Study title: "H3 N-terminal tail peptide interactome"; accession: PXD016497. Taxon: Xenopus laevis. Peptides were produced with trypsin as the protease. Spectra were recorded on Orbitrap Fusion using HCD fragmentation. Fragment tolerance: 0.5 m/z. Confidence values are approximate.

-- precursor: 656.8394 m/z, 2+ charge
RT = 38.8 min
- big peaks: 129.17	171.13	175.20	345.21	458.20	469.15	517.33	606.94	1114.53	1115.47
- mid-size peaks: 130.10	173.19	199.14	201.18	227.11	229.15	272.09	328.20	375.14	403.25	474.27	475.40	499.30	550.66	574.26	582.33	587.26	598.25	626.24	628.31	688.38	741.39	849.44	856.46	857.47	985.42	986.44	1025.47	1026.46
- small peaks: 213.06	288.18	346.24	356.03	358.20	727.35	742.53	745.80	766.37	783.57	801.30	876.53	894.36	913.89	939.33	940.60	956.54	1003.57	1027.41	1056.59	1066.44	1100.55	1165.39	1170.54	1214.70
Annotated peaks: 171.13 a2; 1114.53 y9; 175.20 y1; 1115.47 y9 isotope; 856.46 y7; 628.31 y5; 985.42 y8; 199.14 b2; 499.30 y4; 857.47 y7 isotope; 986.44 y8 isotope; 741.39 y6; 272.09 y2; 328.20 b3; 742.53 y6 isotope
Candidate sequences: {"VVEEDIEINPR": "99%"}
Monoisotopic mass: 1311.6670 Da; Mass error: -2.1 ppm; Explained intensity: 34%; Bonds covered: 8 of 10; Precursor neutral mass: 1311.664 Da